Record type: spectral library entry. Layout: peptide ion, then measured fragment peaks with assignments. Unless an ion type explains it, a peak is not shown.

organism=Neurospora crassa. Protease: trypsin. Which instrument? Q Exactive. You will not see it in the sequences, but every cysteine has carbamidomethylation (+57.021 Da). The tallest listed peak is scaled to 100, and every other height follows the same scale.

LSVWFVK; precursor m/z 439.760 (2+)
120.081 | 77% Imm-F / 129.103 | 70% y1-H2O / 130.087 | 51% y1-NH3 / 147.113 | 81% y1 / 159.092 | 100% Imm-W / 173.129 | 57% a2
183.113 | 9% b2-H2O / 201.124 | 34% b2 / 228.171 | 7% y2-H2O / 246.182 | 51% y2 / 355.176 | 5% internal SVW-H2O / 373.188 | 54% internal SVW
393.251 | 54% y3 / 433.225 | 43% internal VWF / 520.257 | 30% internal SVWF / 579.331 | 60% y4 / 678.400 | 24% y5 / 765.430 | 56% y6
ID confidence: firm

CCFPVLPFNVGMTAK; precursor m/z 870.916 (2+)
120.081 | 61% Imm-F / 129.103 | 23% y1-H2O / 133.044 | 22% a1 / 147.114 | 11% y1 / 293.074 | 18% a2 / 310.213 | 15% internal PVL
319.199 | 10% y3 / 321.069 | 100% b2 / 344.198 | 8% internal FPV / 359.172 | 29% internal PFN / 407.266 | 12% internal PVLP / 458.241 | 16% internal PFNV
468.139 | 47% b3 / 507.261 | 23% y5 / 606.336 | 10% y6 / 720.375 | 16% y7 / 964.495 | 65% y9 / 1077.580 | 16% y10
1273.704 | 37% y12
ID confidence: firm

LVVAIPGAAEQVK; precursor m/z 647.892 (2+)
129.103 | 47% y1-H2O / 130.087 | 6% y1-NH3 / 147.113 | 11% y1 / 185.166 | 55% a2 / 213.160 | 69% b2 / 226.119 | 14% internal PGA
270.182 | 17% internal VVA / 284.198 | 33% internal VAI / 297.156 | 21% internal PGAA / 312.229 | 50% b3 / 355.272 | 13% a4 / 356.230 | 9% y3-H2O
357.213 | 8% y3-NH3 / 374.240 | 10% y3 / 383.267 | 36% b4 / 400.222 | 10% y8^2 / 426.199 | 17% internal PGAAE / 503.286 | 10% y4
554.258 | 23% internal PGAAEQ / 557.294 | 58% y5-NH3 / 574.317 | 7% y5 / 702.380 | 12% y7 / 799.433 | 100% y8
ID confidence: firm